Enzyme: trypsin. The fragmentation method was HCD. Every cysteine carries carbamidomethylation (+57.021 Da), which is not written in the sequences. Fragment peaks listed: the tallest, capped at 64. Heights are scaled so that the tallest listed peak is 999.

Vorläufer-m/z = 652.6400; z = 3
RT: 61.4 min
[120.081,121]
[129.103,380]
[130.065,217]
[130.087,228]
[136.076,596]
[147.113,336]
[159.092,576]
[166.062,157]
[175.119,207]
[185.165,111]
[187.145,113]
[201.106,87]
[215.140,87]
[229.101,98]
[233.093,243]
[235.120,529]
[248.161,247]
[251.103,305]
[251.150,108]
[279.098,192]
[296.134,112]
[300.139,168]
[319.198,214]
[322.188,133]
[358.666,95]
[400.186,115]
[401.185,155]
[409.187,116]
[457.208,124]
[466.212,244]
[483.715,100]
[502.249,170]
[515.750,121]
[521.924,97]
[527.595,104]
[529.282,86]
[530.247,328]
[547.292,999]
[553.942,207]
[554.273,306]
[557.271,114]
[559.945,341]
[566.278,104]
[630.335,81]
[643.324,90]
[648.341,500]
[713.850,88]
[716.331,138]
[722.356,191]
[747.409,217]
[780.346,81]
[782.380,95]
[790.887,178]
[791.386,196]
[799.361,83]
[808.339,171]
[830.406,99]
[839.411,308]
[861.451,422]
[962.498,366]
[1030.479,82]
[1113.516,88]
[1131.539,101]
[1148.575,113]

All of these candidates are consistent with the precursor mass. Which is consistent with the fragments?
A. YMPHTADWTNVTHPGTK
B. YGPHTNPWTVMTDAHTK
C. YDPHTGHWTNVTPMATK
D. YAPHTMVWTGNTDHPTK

It is C, YDPHTGHWTNVTPMATK. b and y ions matched: 2 for A, 3 for B, 15 for C and 2 for D.

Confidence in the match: firm
Matched peaks: y_1+ at 147.11, y_2+ at 248.16, y_3+ at 319.20, y_5+ at 547.29, y_6+ at 648.34, y_7+ at 747.41, y_8+ at 861.45, y_9+ at 962.50, y_10+ at 1148.58, y_11++ at 643.32, y_13++ at 722.36, y_14++ at 790.89, y_14+++ at 527.60, y_15++ at 839.41, y_15+++ at 559.95, b_2+ at 279.10, b_7+ at 808.34, y_1-H2O+ at 129.10, y_1-NH3+ at 130.09, y_5-H2O+ at 529.28, y_6-H2O+ at 630.34, y_10-NH3++ at 566.28, y_13-NH3++ at 713.85, y_14-NH3++ at 782.38, y_15-H2O++ at 830.41, a_2+ at 251.10, a_7+ at 780.35, internal-PM-CO at 201.11, internal-PM at 229.10, internal-PH at 235.12, internal-HTG at 296.13, internal-PMA at 300.14, internal-TPMA at 401.19, internal-PHTGH at 530.25, internal-PHTGHW at 716.33, immonium Y at 136.08, immonium W at 159.09, y_14++ isotope at 791.39